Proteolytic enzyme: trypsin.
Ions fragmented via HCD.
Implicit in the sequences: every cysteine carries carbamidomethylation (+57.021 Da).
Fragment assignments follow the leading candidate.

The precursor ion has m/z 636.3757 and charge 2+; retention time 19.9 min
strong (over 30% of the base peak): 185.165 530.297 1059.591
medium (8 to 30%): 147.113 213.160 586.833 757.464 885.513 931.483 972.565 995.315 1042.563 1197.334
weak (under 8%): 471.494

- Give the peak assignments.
  - 147.11: y1
- 185.17: a2
- 213.16: b2
- 530.30: y9++
- 586.83: y10++
- 757.46: y6
- 885.51: y7
- 972.57: y8
- 1042.56: y9-NH3
- 1059.59: y9

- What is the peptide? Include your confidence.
  - VISSQNNILRK - 99%